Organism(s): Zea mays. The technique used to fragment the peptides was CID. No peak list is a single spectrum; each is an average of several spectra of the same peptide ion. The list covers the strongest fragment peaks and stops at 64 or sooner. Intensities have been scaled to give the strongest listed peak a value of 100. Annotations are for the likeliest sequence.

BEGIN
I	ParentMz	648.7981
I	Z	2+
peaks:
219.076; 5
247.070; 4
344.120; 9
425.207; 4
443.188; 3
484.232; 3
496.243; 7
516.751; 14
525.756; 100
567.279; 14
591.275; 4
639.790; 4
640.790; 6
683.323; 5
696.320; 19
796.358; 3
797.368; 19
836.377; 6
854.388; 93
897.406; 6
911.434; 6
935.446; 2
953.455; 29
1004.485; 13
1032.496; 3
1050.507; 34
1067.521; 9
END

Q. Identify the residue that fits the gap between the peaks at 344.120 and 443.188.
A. Spacing 99.068 -> valine (V), residue mass 99.068.

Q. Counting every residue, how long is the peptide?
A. The peptide has 12 residues.

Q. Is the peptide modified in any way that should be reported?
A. No modifications to list.

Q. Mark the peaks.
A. 219.076 (a(2)), 247.070 (b(2)), 344.120 (b(3)), 425.207 (y(3)), 443.188 (b(4)), 484.232 (int PVGTE), 496.243 (y(4)), 516.751 (y(10)-H2O++), 525.756 (y(10)++), 567.279 (y(5)), 591.275 (y(11)++), 696.320 (y(6)), 797.368 (y(7)), 836.377 (y(8)-H2O), 854.388 (y(8)), 935.446 (y(9)-H2O), 953.455 (y(9)), 1032.496 (y(10)-H2O), 1050.507 (y(10))

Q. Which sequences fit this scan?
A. DMPVGTEAASYR
Estimated confidence: very strong

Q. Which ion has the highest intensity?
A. m/z: 525.756 | Ion: y(10)++ | Description: the last 10 residues (PVGTEAASYR), charge 2+